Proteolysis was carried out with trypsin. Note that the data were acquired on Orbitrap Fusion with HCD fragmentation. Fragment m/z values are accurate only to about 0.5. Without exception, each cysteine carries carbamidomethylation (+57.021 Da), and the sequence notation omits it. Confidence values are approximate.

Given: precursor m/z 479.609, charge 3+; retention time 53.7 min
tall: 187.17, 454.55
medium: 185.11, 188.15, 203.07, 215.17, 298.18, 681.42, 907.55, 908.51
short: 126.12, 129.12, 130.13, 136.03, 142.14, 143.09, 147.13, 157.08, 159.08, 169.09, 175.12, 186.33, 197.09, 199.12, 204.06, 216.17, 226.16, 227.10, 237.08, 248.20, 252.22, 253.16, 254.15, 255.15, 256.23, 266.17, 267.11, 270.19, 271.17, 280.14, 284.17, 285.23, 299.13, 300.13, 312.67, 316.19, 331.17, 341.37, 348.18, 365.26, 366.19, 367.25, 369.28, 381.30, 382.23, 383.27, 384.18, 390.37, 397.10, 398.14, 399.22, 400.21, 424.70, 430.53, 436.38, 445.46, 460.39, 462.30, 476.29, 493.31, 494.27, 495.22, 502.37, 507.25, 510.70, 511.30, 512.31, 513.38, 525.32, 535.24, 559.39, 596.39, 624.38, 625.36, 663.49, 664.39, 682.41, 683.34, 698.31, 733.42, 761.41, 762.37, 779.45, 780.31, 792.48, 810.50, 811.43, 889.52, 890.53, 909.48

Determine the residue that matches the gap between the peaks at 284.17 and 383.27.
Observed 99.10, residue mass 99.07, matched to valine (V).

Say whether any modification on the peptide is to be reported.
No reportable modification.

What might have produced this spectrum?
- TLTTIPEGLQVHK, high

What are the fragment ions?
129.12 = y1-H2O | 130.13 = y1-NH3 | 147.13 = y1 | 187.17 = a2 | 215.17 = b2 | 284.17 = y2 | 298.18 = b3-H2O | 316.19 = b3 | 365.26 = y3-H2O | 383.27 = y3 | 384.18 = y3 13C | 399.22 = b4-H2O | 445.46 = y8-H2O^2 | 454.55 = y8^2 | 493.31 = y4-H2O | 494.27 = y4-NH3 | 495.22 = y4-NH3 13C | 511.30 = y4 | 624.38 = y5 | 681.42 = y6 | 682.41 = y6 13C | 792.48 = y7-H2O | 810.50 = y7 | 811.43 = y7 13C | 889.52 = y8-H2O | 907.55 = y8 | 908.51 = y8 13C

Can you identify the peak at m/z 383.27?
The signal at m/z 383.27 corresponds to y3, namely the last 3 residues (VHK), charge 1+.

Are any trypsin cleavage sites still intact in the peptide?
None.

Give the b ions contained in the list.
b2 and b3.

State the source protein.
2-oxoglutarate dehydrogenase E1 component (HKX05_14810, A0A7Y7UR48, Sphingomonas sanguinis), residues 596 to 608 (other genes whose proteins hold it: 2).